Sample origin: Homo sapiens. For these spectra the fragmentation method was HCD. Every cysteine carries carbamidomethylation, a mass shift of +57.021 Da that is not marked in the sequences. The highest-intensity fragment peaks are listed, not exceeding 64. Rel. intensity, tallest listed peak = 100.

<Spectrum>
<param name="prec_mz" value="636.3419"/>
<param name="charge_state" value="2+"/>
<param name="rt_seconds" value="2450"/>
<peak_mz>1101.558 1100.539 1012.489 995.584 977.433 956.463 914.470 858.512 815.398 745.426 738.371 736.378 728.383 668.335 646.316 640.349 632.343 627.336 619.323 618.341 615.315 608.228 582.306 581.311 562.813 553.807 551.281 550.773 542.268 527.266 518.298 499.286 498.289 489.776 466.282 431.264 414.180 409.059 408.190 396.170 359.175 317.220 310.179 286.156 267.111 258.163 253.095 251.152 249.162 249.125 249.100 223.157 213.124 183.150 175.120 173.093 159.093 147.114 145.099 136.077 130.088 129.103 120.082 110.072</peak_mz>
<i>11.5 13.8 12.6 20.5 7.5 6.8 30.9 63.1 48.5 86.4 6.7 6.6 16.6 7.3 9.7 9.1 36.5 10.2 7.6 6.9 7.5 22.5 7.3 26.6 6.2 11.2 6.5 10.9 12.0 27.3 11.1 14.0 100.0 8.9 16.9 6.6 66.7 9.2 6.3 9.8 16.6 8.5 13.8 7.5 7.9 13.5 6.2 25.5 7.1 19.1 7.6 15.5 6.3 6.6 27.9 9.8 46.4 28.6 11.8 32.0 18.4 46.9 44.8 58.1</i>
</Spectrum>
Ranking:
* FEHLINSNGIK - 99%
Modified residues: none
Theoretical neutral mass: 1270.6670 Da
Protein: Deoxynucleoside triphosphate triphosphohydrolase SAMHD1 (SAMHD1, Q9Y3Z3)
Residues: 241-251
Species: Homo sapiens
Measured neutral mass: 1270.669 Da
Fragment annotation:
110.072	imm(H)
120.082	imm(F)
129.103	y1-H2O
130.088	y1-NH3
147.114	y1
223.157	internal HL-CO
249.100	internal EH-H2O
249.125	a2
251.152	internal HL
267.111	internal EH
317.220	y3
396.170	b3-H2O
414.180	b3
431.264	y4
489.776	y9-NH3^2
498.289	y9^2
518.298	y5
527.266	b4
553.807	y10-H2O^2
562.813	y10^2
615.315	y6-NH3
627.336	prec-H2O^2
632.343	y6
640.349	b5
736.378	b6-H2O
745.426	y7
858.512	y8
1012.489	b9